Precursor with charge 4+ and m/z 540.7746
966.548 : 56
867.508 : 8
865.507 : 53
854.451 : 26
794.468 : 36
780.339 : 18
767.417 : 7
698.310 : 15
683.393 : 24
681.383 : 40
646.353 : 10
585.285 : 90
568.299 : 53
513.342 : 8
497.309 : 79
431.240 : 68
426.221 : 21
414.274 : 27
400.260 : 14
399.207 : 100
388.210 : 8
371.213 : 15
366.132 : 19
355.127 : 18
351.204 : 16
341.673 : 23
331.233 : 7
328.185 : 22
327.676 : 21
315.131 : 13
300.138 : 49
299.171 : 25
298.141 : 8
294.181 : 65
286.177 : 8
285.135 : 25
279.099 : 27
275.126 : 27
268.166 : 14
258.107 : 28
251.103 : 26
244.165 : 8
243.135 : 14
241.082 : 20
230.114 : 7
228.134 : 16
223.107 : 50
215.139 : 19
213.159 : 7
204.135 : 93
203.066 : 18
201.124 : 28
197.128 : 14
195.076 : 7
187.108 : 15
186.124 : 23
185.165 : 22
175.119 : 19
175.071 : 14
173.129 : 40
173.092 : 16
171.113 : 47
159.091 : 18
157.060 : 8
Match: AVQEGGSSYDSLTALIHHFK (confidence 90%)
Modifications: none | Molecular formula: C96H146N26O31 | Error: +2.1 ppm | Explained intensity: 30% | Observed mass: 2159.069 Da | Order not fixed by the main ion series: A1-V2, E4-L12, F19-K20
Interpreted peaks:
mz,ion
431.240,y3
294.181,y2
966.548,y8
865.507,y7
568.299,y4
171.113,b2
681.383,y5
794.468,y6
299.171,b3
366.132,internal SYD
698.310,b8-H2O
268.166,internal LTA-H2O
315.131,internal QEG
388.210,internal IHH
286.177,internal LTA

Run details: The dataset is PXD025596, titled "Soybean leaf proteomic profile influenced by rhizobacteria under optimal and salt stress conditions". This sample is of Glycine max origin. Sample conditions: material: leaf; setting: growth chamber, vermiculite; time: 28 days after planting. Enzymatic digestion was performed using trypsin. For these measurements the instrument was Q Exactive HF.